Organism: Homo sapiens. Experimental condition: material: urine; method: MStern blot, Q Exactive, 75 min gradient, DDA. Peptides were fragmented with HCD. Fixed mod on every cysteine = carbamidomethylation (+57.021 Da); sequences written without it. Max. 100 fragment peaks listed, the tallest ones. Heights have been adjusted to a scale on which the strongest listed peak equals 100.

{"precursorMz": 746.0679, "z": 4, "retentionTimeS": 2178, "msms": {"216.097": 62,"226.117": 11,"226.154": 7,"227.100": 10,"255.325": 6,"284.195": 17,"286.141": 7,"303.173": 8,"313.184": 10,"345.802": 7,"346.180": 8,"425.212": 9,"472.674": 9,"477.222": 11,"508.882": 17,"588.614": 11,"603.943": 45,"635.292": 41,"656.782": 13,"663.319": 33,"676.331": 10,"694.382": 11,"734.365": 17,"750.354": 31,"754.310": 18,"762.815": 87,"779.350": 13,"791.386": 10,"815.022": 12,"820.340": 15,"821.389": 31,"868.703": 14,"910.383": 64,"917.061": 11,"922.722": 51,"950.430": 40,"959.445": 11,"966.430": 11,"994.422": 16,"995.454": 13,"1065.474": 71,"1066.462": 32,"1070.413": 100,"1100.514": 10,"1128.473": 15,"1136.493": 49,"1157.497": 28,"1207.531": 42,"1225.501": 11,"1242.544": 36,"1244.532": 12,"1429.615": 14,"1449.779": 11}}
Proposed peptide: SQYCGRLEYWNPDNKCCSSCLQR (prob. 99%)
Elemental formula: C122H185N39O41S4; Theoretical neutral mass: 2980.2473 Da; Bond coverage: 10 of 22; From protein: IGF-like family receptor 1 (IGFLR1, Q9H665); Protein's organism: Homo sapiens; Order not shown by the fragments: S1-Q2, Y3-C4, G5-Y9, W10-N11, P12-D13, N14-K15, S19-L21, Q22-R23
Ions assigned:
1070.41: y8
762.82: y12++
910.38: y7
216.10: b2
922.72: y21+++
663.32: y5
750.35: y6
1157.50: b9
754.31: y12-NH3++
508.88: y12+++
994.42: p+++
656.78: y10++
815.02: y19+++
303.17: y2